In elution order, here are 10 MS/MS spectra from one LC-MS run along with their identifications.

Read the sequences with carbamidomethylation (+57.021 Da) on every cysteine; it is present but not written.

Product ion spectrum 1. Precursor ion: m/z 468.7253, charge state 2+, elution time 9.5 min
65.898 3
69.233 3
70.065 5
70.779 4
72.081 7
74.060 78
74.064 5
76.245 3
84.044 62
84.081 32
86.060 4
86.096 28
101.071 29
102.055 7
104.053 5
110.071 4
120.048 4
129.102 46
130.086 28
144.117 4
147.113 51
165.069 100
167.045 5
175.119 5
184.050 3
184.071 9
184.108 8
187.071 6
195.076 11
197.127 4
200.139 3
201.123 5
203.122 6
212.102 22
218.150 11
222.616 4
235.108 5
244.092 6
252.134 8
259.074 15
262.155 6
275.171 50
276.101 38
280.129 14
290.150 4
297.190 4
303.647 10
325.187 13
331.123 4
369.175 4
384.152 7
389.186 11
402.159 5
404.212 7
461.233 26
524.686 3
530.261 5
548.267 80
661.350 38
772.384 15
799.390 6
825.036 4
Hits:
  M[Oxidation]QLSGEGAK [99%]
Chemical formula: C37H65N11O15S
Monoisotopic mass: 935.4382 Da
Bonds covered: 7 of 8
Protein match: Mitochondrial 2-oxoglutarate/malate carrier protein (SLC25A11, Q02978)
Protein's organism: Homo sapiens
Peak labels: 84.04 [imm(E-H2O)]; 84.08 [imm(K-NH3)]; 86.10 [imm(L/I)]; 101.07 [imm(Q)]; 102.06 [imm(E)]; 104.05 [imm(M)]; 120.05 [a1]; 129.10 [y1-H2O]; 130.09 [y1-NH3]; 147.11 [y1]; 187.07 [int GE]; 200.14 [y2-H2O]; 201.12 [y2-NH3]; 212.10 [b2-CH4SO]; 218.15 [y2]; 244.09 [int GEG]; 259.07 [b2-NH3]; 275.17 [y3]; 276.10 [b2]; 325.19 [b3-CH4SO]; 331.12 [int SGEG]; 389.19 [b3]; 404.21 [y4]; 461.23 [y5]; 530.26 [y6-H2O]; 548.27 [y6]; 661.35 [y7]; 772.38 [y8-NH3]

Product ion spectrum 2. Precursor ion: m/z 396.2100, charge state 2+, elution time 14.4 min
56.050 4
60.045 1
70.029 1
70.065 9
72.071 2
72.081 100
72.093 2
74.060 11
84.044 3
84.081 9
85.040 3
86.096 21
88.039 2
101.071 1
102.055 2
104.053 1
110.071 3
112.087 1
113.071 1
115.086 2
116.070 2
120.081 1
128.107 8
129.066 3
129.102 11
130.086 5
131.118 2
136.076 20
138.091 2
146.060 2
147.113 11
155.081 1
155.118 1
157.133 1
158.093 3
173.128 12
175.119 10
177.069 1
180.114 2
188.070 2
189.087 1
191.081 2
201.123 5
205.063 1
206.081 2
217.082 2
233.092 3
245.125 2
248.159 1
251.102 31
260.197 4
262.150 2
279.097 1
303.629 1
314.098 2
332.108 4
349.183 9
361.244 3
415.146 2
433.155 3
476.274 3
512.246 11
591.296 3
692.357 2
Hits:
  VTDDTLK [99%]
Chemical formula: C33H58N8O14
Monoisotopic mass: 790.4072 Da
Bonds covered: 5 of 6
Peak labels: 72.08 [imm(V)]; 74.06 [imm(T)]; 84.08 [imm(K-NH3)]; 86.10 [imm(L/I)]; 88.04 [imm(D)]; 129.10 [y1-H2O]; 130.09 [y1-NH3]; 147.11 [y1]; 173.13 [a2]; 189.09 [int TD-CO]; 201.12 [b2]; 217.08 [int TD]; 260.20 [y2]; 314.10 [int TDD-H2O]; 332.11 [int TDD]; 361.24 [y3]; 433.16 [int TDDT]; 476.27 [y4]; 591.30 [y5]

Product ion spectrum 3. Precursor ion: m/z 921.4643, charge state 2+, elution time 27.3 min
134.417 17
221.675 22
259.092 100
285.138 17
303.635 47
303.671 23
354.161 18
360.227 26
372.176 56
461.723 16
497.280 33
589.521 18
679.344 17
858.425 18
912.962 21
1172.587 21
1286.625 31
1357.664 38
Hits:
  EEILANGGSLSHHHGVGK [90%]
Chemical formula: C78H124N26O26
Monoisotopic mass: 1840.9180 Da
Bonds covered: 8 of 17
Protein match: Alkyldihydroxyacetonephosphate synthase, peroxisomal (AGPS, O00116)
Protein's organism: Homo sapiens
Peak labels: 259.09 [b2]; 354.16 [b3-H2O]; 360.23 [y4]; 372.18 [b3]; 497.28 [y5]; 679.34 [y14²⁺]; 858.43 [y8]; 912.96 [p-NH3²⁺]; 1172.59 [y12]; 1286.63 [y13]; 1357.66 [y14]

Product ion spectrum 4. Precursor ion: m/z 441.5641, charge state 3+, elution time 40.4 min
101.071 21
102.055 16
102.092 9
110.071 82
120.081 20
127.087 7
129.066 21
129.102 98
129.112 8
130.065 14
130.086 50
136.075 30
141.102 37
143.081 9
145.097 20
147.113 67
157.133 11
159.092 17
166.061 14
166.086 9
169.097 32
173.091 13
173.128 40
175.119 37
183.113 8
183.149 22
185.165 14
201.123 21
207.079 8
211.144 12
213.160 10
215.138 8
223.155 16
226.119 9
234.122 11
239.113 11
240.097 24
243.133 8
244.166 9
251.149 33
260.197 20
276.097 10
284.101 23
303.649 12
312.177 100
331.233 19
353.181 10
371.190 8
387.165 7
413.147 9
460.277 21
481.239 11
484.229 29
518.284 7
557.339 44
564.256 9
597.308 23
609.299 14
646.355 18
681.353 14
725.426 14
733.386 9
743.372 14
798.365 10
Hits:
  QQLEQVLGDHR [90%]
Chemical formula: C55H91N19O19
Monoisotopic mass: 1321.6739 Da
Bonds covered: 4 of 10
Protein match: Spindle and centriole-associated protein 1 (SPICE1, Q8N0Z3)
Protein's organism: Homo sapiens
Peak labels: 101.07 [a1]; 102.06 [imm(E)]; 110.07 [imm(H)]; 129.11 [imm(R)]; 175.12 [y1]; 239.11 [b2-H2O]; 240.10 [b2-NH3]; 312.18 [y2]; 353.18 [b3-NH3]; 371.19 [int QLE]; 481.24 [b4-H2O]; 484.23 [y4]; 597.31 [y5]; 609.30 [b5-H2O]
Probably mixed in: M[Oxidation]SWEALK [z=2] - 147.11 [y1]; 260.20 [y2]; 331.23 [y3]; 460.28 [y4]; 646.36 [y5]; 733.39 [y6]

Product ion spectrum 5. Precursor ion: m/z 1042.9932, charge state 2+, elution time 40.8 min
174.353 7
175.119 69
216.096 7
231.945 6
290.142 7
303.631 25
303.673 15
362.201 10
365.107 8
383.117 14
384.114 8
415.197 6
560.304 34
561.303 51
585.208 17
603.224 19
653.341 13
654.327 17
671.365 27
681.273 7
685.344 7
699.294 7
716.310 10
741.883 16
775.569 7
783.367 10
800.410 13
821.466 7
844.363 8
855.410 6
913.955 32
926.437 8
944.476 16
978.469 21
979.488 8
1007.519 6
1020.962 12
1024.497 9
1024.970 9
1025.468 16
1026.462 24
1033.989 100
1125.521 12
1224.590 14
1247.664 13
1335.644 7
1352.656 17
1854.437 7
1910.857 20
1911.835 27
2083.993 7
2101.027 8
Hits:
  EETNEIQVVNEEPQRDR [99%]
Chemical formula: C84H137N27O35
Monoisotopic mass: 2083.9770 Da
Bonds covered: 9 of 16
Protein match: Golgi membrane protein 1 (GOLM1, Q8NBJ4)
Protein's organism: Homo sapiens
Peak labels: 175.12 [y1]; 216.10 [int TN]; 290.14 [y2]; 585.21 [b5-H2O]; 603.22 [b5]; 653.34 [y5-H2O]; 654.33 [y5-NH3]; 671.37 [y5]; 685.34 [y11²⁺]; 699.29 [b6-NH3]; 716.31 [b6]; 741.88 [y12²⁺]; 783.37 [y6-NH3]; 800.41 [y6]; 844.36 [b7]; 913.96 [y15²⁺]; 978.47 [y16²⁺]; 1024.50 [b9-H2O]; 1025.47 [b9-NH3]; 1026.46 [y8-NH3]; 1033.99 [p-H2O²⁺]; 1125.52 [y9-NH3]; 1224.59 [y10-NH3]; 1352.66 [y11-NH3]; 1910.86 [b16]

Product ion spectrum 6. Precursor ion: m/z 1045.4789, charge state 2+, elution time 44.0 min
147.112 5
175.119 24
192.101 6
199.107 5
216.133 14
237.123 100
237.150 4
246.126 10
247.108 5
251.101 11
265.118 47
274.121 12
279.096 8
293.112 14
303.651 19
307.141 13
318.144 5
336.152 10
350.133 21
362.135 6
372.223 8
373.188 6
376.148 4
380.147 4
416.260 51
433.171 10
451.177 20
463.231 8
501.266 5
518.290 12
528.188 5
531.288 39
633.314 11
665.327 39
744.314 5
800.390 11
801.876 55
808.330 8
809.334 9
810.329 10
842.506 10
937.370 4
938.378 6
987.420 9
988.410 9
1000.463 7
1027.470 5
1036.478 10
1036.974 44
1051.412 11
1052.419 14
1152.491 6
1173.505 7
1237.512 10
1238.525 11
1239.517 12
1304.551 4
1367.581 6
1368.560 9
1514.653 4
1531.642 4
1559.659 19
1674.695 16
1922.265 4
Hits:
  CLVDASDTSQGRGPDDLQR [90%]
Chemical formula: C82H136N28O34S
Monoisotopic mass: 2088.9494 Da
Bonds covered: 8 of 18
Protein match: NAD(+) hydrolase SARM1 (SARM1, Q6SZW1)
Protein's organism: Homo sapiens
Peak labels: 175.12 [y1]; 246.13 [a2]; 274.12 [b2]; 373.19 [b3]; 416.26 [y3]; 531.29 [y4]; 665.33 [y12²⁺]; 800.39 [y7]; 801.88 [y15²⁺]; 1036.48 [p-H2O²⁺]; 1036.97 [p-NH3²⁺]; 1559.66 [b15]; 1674.70 [b16]

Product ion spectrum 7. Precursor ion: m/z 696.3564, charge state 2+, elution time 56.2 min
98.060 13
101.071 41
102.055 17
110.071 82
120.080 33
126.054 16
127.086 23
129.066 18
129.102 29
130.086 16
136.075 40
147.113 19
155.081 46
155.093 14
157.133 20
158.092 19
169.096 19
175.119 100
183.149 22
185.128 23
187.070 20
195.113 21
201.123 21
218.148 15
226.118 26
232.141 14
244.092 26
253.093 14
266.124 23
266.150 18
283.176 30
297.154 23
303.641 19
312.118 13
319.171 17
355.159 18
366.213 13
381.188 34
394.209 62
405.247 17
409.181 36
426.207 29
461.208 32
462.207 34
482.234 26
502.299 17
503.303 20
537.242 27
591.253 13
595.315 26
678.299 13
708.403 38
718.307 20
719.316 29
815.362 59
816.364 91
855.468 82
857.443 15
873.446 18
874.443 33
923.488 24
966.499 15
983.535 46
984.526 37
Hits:
  VGDHQFLLYSGR [99%]
Chemical formula: C63H94N18O18
Monoisotopic mass: 1390.6993 Da
Bonds covered: 8 of 11
Protein match: Uncharacterized protein KIAA2013 (KIAA2013, Q8IYS2)
Protein's organism: Homo sapiens
Peak labels: 101.07 [imm(Q)]; 110.07 [imm(H)]; 120.08 [imm(F)]; 129.10 [a2]; 136.08 [imm(Y)]; 158.09 [y1-NH3]; 175.12 [y1]; 232.14 [y2]; 319.17 [y3]; 381.19 [a4]; 409.18 [b4]; 482.23 [y4]; 502.30 [int QFLL]; 537.24 [b5]; 595.32 [y5]; 708.40 [y6]; 855.47 [y7]; 966.50 [y8-NH3]; 983.54 [y8]

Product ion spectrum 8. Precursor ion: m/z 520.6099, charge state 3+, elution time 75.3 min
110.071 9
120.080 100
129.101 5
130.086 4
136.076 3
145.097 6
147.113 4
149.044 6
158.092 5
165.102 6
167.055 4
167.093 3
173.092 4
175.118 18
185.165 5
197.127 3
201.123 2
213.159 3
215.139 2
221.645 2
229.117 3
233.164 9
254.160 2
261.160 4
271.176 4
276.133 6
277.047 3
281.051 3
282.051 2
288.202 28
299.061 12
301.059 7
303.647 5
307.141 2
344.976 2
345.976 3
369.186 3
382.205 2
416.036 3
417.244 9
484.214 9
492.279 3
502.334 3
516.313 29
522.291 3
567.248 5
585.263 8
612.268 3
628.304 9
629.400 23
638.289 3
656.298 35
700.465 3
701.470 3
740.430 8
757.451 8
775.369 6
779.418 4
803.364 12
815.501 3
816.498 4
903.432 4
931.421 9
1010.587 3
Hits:
  RPDDTAFQIVELR [99%]
Chemical formula: C68H110N20O22
Monoisotopic mass: 1558.8104 Da
Bonds covered: 11 of 12
Protein match: SUN domain-containing protein 1 (SUN1, O94901)
Protein's organism: Homo sapiens
Peak labels: 120.08 [imm(F)]; 145.10 [int TA-CO]; 158.09 [y1-NH3]; 173.09 [int TA]; 175.12 [y1]; 185.17 [int IV-CO]; 201.12 [int VE-CO]; 213.16 [int IV]; 229.12 [int VE]; 254.16 [b2]; 271.18 [y2-NH3]; 276.13 [int FQ]; 288.20 [y2]; 369.19 [b3]; 417.24 [y3]; 484.21 [b4]; 516.31 [y4]; 567.25 [b5-H2O]; 585.26 [b5]; 628.30 [b11-NH3²⁺]; 629.40 [y5]; 638.29 [b6-H2O]; 656.30 [b6]; 740.43 [y6-NH3]; 757.45 [y6]; 775.37 [a7]; 803.36 [b7]; 903.43 [a8]; 931.42 [b8]

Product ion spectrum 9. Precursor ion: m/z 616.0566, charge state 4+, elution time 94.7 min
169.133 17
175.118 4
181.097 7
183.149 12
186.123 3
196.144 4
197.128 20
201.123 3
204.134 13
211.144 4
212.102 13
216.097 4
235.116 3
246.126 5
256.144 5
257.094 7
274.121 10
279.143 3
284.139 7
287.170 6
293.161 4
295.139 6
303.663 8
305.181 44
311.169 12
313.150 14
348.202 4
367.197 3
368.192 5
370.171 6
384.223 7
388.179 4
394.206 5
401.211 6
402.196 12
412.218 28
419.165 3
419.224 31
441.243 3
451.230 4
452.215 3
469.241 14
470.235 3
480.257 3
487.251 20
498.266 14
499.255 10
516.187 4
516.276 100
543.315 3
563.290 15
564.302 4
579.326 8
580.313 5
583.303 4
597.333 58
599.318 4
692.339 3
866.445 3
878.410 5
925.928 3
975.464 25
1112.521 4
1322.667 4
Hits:
  LCPLKDEPWPIHPWEPGSFR [90%]
Chemical formula: C116H165N29O29S
Monoisotopic mass: 2460.2049 Da
Bonds covered: 8 of 19
Protein match: Large ribosomal subunit protein uL3m (MRPL3, P09001)
Protein's organism: Homo sapiens
Peak labels: 175.12 [y1]; 246.13 [a2]; 274.12 [b2]; 563.29 [y5]; 692.34 [y6]; 878.41 [y7]; 975.46 [y8]; 1112.52 [y9]; 1322.67 [y11]

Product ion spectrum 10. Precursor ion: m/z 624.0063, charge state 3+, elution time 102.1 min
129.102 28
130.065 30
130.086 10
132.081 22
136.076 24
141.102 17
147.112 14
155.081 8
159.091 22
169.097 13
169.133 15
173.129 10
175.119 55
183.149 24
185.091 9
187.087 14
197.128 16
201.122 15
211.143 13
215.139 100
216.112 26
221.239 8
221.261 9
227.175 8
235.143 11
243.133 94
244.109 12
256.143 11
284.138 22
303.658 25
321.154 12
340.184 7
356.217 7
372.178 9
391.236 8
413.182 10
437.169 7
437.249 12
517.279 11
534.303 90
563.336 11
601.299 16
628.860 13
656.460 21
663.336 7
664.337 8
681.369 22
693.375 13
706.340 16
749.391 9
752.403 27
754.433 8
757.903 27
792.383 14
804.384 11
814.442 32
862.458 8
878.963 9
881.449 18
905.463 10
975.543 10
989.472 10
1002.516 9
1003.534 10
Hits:
  IELEEMGPSLDLVLRR [99%]
Chemical formula: C81H140N22O26S
Monoisotopic mass: 1869.0030 Da
Bonds covered: 8 of 15
Protein match: Ribosome production factor 2 homolog (RPF2, Q9H7B2)
Protein's organism: Homo sapiens
Peak labels: 175.12 [y1]; 215.14 [a2]; 243.13 [b2]; 356.22 [b3]; 372.18 [int ELE]; 563.34 [y10²⁺]; 628.86 [y11²⁺]; 656.46 [y5]; 693.38 [y12²⁺]; 749.39 [y13-NH3²⁺]; 757.90 [y13²⁺]; 814.44 [y14²⁺]; 878.96 [y15²⁺]

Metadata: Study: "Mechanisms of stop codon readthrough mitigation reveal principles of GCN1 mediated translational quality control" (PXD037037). Species in the dataset: Caenorhabditis elegans and Homo sapiens. Digested with trypsin. The mass spectrometer used was Q Exactive HF, with HCD as the fragmentation method.